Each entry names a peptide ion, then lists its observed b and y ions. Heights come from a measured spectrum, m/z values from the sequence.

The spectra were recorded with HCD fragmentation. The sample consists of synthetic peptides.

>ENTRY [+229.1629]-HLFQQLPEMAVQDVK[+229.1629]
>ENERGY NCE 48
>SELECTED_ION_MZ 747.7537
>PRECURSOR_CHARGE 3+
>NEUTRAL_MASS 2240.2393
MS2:
184.1182;2.0 "b(1)(2+)"
240.6602;4.0 "b(2)(2+)"
314.1944;6.0 "b(3)(2+)"
367.2291;100.0 "b(1)"
376.2757;42.0 "y(1)"
378.2237;24.0 "b(4)(2+)"
442.2530;14.0 "b(5)(2+)"
475.3441;33.0 "y(2)"
480.3132;73.0 "b(2)"
498.7950;2.0 "b(6)(2+)"
590.3711;11.0 "y(3)"
627.3816;37.0 "b(3)"
718.4297;6.0 "y(4)"
755.4402;22.0 "b(4)"
817.4981;2.0 "y(5)"
883.4988;11.0 "b(5)"
888.5352;1.0 "y(6)"
996.5828;2.0 "b(6)"

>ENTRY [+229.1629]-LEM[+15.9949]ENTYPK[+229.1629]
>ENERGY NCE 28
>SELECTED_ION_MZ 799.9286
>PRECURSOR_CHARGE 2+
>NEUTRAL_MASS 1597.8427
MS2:
343.2543;17.0 "b(1)"
376.2757;6.0 "y(1)"
472.2969;24.0 "b(2)"
473.3285;100.0 "y(2)"
619.3323;5.0 "b(3)"
636.3918;17.0 "y(3)"
737.4395;10.0 "y(4)"
748.3749;7.0 "b(4)"
851.4824;15.0 "y(5)"
862.4178;3.0 "b(5)"
963.4655;11.0 "b(6)"
980.5250;6.0 "y(6)"
1126.5288;22.0 "b(7)"
1256.6030;4.0 "y(8)"

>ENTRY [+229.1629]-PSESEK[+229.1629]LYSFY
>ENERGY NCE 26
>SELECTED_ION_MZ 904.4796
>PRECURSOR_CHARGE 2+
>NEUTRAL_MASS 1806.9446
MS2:
329.1496;2.0 "y(2)"
414.2550;4.0 "b(2)"
543.2976;14.0 "b(3)"
558.8187;11.0 "b(6)(2+)"
615.3607;38.0 "b(7)(2+)"
630.3297;3.0 "b(4)"
696.8924;77.0 "b(8)(2+)"
740.4084;77.0 "b(9)(2+)"
759.3722;11.0 "b(5)"
813.9426;100.0 "b(10)(2+)"
1049.5869;13.0 "y(6)"
1229.7142;4.0 "b(7)"
1265.6615;16.0 "y(8)"
1394.7041;4.0 "y(9)"
1481.7361;6.0 "y(10)"

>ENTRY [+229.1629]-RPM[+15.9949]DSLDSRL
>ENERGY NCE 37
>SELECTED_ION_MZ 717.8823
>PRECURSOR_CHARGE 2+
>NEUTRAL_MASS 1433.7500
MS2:
288.2030;2.0 "y(2)"
375.2350;100.0 "y(3)"
386.2713;20.0 "b(1)"
490.2620;2.0 "y(4)"
530.7684;2.0 "b(7)(2+)"
603.3461;1.0 "y(5)"
652.3350;5.0 "b(9)(2+)"
690.3781;19.0 "y(6)"
745.3864;6.0 "b(4)"
805.4050;2.0 "y(7)"
1049.4932;3.0 "y(9)"
1060.5294;18.0 "b(7)"

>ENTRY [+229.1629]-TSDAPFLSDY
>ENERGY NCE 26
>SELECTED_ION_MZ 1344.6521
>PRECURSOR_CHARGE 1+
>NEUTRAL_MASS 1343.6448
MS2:
331.2179;8.0 "b(1)"
418.2499;6.0 "b(2)"
497.2242;1.0 "y(4)"
533.2769;100.0 "b(3)"
604.3140;79.0 "b(4)"
701.3668;8.0 "b(5)"
741.3454;23.0 "y(6)"
812.3825;9.0 "y(7)"
848.4351;40.0 "b(6)"
961.5192;70.0 "b(7)"
1014.4415;3.0 "y(9)"
1048.5513;31.0 "b(8)"
1163.5781;94.0 "b(9)"

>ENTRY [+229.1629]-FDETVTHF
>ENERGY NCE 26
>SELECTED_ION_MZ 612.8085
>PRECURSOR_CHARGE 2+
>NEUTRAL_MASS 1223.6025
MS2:
166.0863;2.0 "y(1)"
303.1452;63.0 "y(2)"
377.2386;3.0 "b(1)"
404.1928;22.0 "y(3)"
492.2656;13.0 "b(2)"
503.2613;2.0 "y(4)"
530.2690;48.0 "b(7)(2+)"
604.3090;31.0 "y(5)"
621.3082;13.0 "b(3)"
722.3558;30.0 "b(4)"
733.3515;4.0 "y(6)"
821.4243;52.0 "b(5)"
848.3785;1.0 "y(7)"
922.4719;100.0 "b(6)"

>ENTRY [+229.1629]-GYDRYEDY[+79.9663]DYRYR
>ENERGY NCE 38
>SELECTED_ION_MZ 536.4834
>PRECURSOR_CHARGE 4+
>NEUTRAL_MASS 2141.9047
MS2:
175.1190;7.0 "y(1)"
247.6453;3.0 "y(3)(2+)"
287.1917;1.0 "b(1)"
329.1770;100.0 "y(4)(2+)"
338.1823;8.0 "y(2)"
361.1952;5.0 "b(4)(2+)"
442.7268;1.0 "b(5)(2+)"
450.2550;2.0 "b(2)"
507.2481;5.0 "b(6)(2+)"
508.2053;5.0 "y(6)(2+)"
526.8840;4.0 "y(10)(3+)"
564.7616;19.0 "b(7)(2+)"
565.2819;14.0 "b(3)"
565.7188;2.0 "y(7)(2+)"
602.5839;1.0 "b(11)(3+)"
686.2764;5.0 "b(8)(2+)"
711.7717;3.0 "y(9)(2+)"
743.7899;30.0 "b(9)(2+)"
825.3215;1.0 "b(10)(2+)"

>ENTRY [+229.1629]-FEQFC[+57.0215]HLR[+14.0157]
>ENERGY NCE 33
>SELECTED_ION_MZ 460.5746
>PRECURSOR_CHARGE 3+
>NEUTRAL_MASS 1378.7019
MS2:
189.1346;38.0 "y(1)"
220.1424;29.0 "y(3)(2+)"
300.1577;20.0 "y(4)(2+)"
302.2187;49.0 "y(2)"
373.6920;10.0 "y(5)(2+)"
377.2386;41.0 "b(1)"
439.2776;100.0 "y(3)"
502.2426;2.0 "y(7)(2+)"
506.2812;92.0 "b(2)"
539.7525;3.0 "b(6)(2+)"
599.3082;91.0 "y(4)"
634.3398;96.0 "b(3)"
746.3766;30.0 "y(5)"
781.4082;23.0 "b(4)"
874.4352;3.0 "y(6)"
941.4388;8.0 "b(5)"
1003.4778;1.0 "y(7)"

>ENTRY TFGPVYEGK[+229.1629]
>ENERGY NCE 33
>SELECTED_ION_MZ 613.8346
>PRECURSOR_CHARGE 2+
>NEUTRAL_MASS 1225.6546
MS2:
249.1234;6.0 "b(2)"
363.2052;5.0 "y(4)(2+)"
376.2757;28.0 "y(1)"
433.2972;64.0 "y(2)"
461.2658;15.0 "y(6)(2+)"
489.7765;5.0 "y(7)(2+)"
562.3398;65.0 "y(3)"
725.4031;100.0 "y(4)"
824.4716;18.0 "y(5)"
921.5243;6.0 "y(6)"
978.5458;21.0 "y(7)"

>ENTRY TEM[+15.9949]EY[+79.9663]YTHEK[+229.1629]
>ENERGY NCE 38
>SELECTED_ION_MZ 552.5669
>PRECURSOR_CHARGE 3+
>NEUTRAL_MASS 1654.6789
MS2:
231.0975;48.0 "b(2)"
321.6923;60.0 "y(3)(2+)"
372.2161;23.0 "y(4)(2+)"
376.2757;94.0 "y(1)"
453.7478;24.0 "y(5)(2+)"
505.3183;100.0 "y(2)"
575.2626;62.0 "y(6)(2+)"
639.7839;59.0 "y(7)(2+)"
642.3773;61.0 "y(3)"
713.3016;32.0 "y(8)(2+)"
743.4249;36.0 "y(4)"
906.4882;17.0 "y(5)"

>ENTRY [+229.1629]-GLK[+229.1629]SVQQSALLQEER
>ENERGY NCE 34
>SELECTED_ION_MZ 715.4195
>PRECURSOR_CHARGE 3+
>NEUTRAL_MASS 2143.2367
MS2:
175.1190;81.0 "y(1)"
287.1917;13.0 "b(1)"
304.1616;100.0 "y(2)"
379.2704;18.0 "b(3)(2+)"
400.2757;10.0 "b(2)"
422.7865;41.0 "b(4)(2+)"
433.2041;9.0 "y(3)"
472.3207;54.0 "b(5)(2+)"
536.3500;63.0 "b(6)(2+)"
561.2627;15.0 "y(4)"
600.3793;47.0 "b(7)(2+)"
643.8953;48.0 "b(8)(2+)"
674.3468;18.0 "y(5)"
679.4138;74.0 "b(9)(2+)"
735.9559;62.0 "b(10)(2+)"
757.5336;3.0 "b(3)"
787.4308;13.0 "y(6)"
792.4979;21.0 "b(11)(2+)"
844.5657;3.0 "b(4)"
856.5272;8.0 "b(12)(2+)"
858.4680;12.0 "y(7)"
872.9914;4.0 "y(13)(2+)"
921.0485;11.0 "b(13)(2+)"
929.5334;4.0 "y(14)(2+)"
943.6341;3.0 "b(5)"
945.5000;17.0 "y(8)"
985.5698;14.0 "b(14)(2+)"
1071.6926;3.0 "b(6)"
1073.5586;11.0 "y(9)"
1201.6172;10.0 "y(10)"
1300.6855;3.0 "y(11)"
1387.7175;3.0 "y(12)"

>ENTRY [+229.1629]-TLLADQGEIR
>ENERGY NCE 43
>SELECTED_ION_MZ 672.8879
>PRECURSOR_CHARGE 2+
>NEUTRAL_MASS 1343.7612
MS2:
175.1190;81.0 "y(1)"
288.2030;94.0 "y(2)"
331.2179;61.0 "b(1)"
417.2456;2.0 "y(3)"
444.3019;56.0 "b(2)"
474.2671;8.0 "y(4)"
557.3860;47.0 "b(3)"
602.3256;100.0 "y(5)"
628.4232;28.0 "b(4)"
717.3526;7.0 "y(6)"
743.4501;46.0 "b(5)"
788.3897;11.0 "y(7)"
871.5087;7.0 "b(6)"
901.4738;12.0 "y(8)"
928.5301;12.0 "b(7)"
1014.5579;10.0 "y(9)"
1057.5728;10.0 "b(8)"

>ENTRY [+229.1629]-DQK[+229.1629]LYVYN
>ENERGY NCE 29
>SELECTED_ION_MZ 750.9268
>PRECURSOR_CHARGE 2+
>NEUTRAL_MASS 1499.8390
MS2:
133.0608;2.0 "y(1)"
296.1241;4.0 "y(2)"
345.1971;21.0 "b(1)"
472.3025;32.0 "b(4)(2+)"
473.2557;4.0 "b(2)"
553.8342;100.0 "b(5)(2+)"
603.3683;95.0 "b(6)(2+)"
684.9000;39.0 "b(7)(2+)"
830.5136;2.0 "b(3)"
943.5977;3.0 "b(4)"
1028.5978;2.0 "y(6)"
1106.6610;3.0 "b(5)"
1156.6564;4.0 "y(7)"
1205.7294;2.0 "b(6)"

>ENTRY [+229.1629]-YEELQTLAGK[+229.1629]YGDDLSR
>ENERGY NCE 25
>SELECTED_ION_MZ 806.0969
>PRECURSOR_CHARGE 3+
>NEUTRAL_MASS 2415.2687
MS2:
175.1190;14.0 "y(1)"
375.2350;64.0 "y(3)"
393.2336;8.0 "b(1)"
490.2620;53.0 "y(4)"
522.2761;7.0 "b(2)"
591.8195;4.0 "y(8)(2+)"
620.3302;11.0 "y(9)(2+)"
651.3187;11.0 "b(3)"
655.8488;9.0 "y(10)(2+)"
662.3104;3.0 "y(6)"
712.3907;6.0 "y(11)(2+)"
762.9146;10.0 "y(12)(2+)"
764.4028;16.0 "b(4)"
796.4584;16.0 "b(10)(2+)"
825.3737;4.0 "y(7)"
826.9439;5.0 "y(13)(2+)"
877.9901;11.0 "b(11)(2+)"
883.4859;17.0 "y(14)(2+)"
892.4614;8.0 "b(5)"
906.5009;5.0 "b(12)(2+)"
948.0072;9.0 "y(15)(2+)"
964.0143;86.0 "b(13)(2+)"
993.5090;7.0 "b(6)"
1012.5285;11.0 "y(16)(2+)"
1021.5278;100.0 "b(14)(2+)"
1078.0698;7.0 "b(15)(2+)"
1121.5858;22.0 "b(16)(2+)"
1239.6531;6.0 "y(9)"
1310.6902;8.0 "y(10)"